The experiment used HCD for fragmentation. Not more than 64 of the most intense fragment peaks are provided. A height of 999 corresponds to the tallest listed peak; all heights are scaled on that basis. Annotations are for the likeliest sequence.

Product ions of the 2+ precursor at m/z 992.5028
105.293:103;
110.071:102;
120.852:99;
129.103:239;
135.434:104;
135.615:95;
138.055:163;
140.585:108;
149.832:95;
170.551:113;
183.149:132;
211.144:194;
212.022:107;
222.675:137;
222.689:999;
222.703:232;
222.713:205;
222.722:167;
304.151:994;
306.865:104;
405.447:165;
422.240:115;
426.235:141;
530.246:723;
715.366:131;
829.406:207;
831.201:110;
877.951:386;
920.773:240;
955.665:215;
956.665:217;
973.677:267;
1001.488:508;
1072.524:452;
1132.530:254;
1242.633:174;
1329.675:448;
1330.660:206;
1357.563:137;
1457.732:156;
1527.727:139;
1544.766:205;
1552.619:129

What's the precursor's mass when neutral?
Take the m/z, subtract 1.00728, multiply what remains by 2, and you get 1982.991 Da.

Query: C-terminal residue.
It is serine (S).

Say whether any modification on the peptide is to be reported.
No, none to report.

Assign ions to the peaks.
y3 +PTS 304.151
y5 +PE 530.246
y7 +GK 715.366
y8 +N 829.406
y10 +TA 1001.488
y11 +A 1072.524
y13 +GL 1242.633
y14 +S 1329.675
y15 +Q 1457.732
y16 +S 1544.766
y18²⁺ +PL 877.951
y16-NH3 1527.727
b5-H2O 422.240
int(PL-CO) 183.149
int(PL) 211.144
int(PLSQ) 426.235

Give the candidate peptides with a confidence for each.
ASAPLSQSGLATANGKPEPTS
Match confidence: 99%

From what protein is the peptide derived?
KAT8 regulatory NSL complex subunit 2 (KANSL2, Q9H9L4), residues 470 to 490.

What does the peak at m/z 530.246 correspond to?
The signal at m/z 530.246 corresponds to y5, namely the last 5 residues (PEPTS), charge 1+.

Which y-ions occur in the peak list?
y3, y5, y7, y8, y10, y11, y13, y14, y15, y16 and y18.

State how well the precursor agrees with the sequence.
Compared with the calculated m/z (992.5027), the error amounts to +0.1 ppm.